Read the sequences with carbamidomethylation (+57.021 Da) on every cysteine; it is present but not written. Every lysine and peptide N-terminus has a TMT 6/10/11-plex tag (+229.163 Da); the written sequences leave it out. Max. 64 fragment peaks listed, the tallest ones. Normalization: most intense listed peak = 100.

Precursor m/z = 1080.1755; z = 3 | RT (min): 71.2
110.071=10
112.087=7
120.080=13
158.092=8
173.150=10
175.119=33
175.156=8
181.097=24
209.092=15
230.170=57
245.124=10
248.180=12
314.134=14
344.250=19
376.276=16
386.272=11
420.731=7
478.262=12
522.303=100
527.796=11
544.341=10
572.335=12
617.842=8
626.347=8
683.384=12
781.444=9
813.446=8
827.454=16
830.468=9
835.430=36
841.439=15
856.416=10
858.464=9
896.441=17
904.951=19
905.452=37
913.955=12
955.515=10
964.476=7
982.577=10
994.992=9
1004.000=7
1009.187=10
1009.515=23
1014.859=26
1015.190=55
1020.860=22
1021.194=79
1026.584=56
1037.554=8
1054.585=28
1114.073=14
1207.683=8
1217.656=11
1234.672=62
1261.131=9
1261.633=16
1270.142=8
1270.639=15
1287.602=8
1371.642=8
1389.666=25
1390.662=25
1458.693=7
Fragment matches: 175.119 is y1 | 522.303 is y4 | 835.430 is y7 | 964.476 is y8 | 1389.666 is y12 | 386.272 is b1 | 572.335 is b3 | 858.464 is b7 | 955.515 is b8 | 478.262 is b8++ | 1054.585 is b9 | 527.796 is b9++ | 158.092 is y1-NH3 | 245.124 is y2-NH3 | 1458.693 is y13-H3PO4 | 856.416 is y15-H3PO4++ | 904.951 is y16-H3PO4++ | 626.347 is b4-NH3 | 841.439 is b7-NH3 | 420.731 is b7-H2O++ | 1037.554 is b9-NH3 | 1234.672 is b11-H3PO4 | 617.842 is b11-H3PO4++ | 544.341 is a3 | 830.468 is a7 | 1026.584 is a9 | 314.134 is int PTD | 112.087 is imm. R-NH3 | 120.080 is imm. F | 230.170 is intact tag | 905.452 is y16-H3PO4++ iso1 | 1390.662 is y12 iso1
Proposed peptides:
1. RGEAAGSPVPT[+79.9663]PPRS[+79.9663]PAQEEPTDFLSR [99%]
Mods: phosphorylation on T11 and phosphorylation on S15
Molecular formula: C130[13C]4H215N38[15N]O50P2
Calculated mass: 3237.5060 Da
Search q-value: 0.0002
Observed mass: 3237.505 Da
Order not fixed by the main ion series: G2-E3, A4-S7, P10-S15, P16-E19, P21-D23, F24-S26

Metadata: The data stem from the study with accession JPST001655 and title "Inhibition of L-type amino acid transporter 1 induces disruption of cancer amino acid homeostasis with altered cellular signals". The material is from Homo sapiens. Enzyme used for proteolysis: trypsin. Instrument = Q Exactive.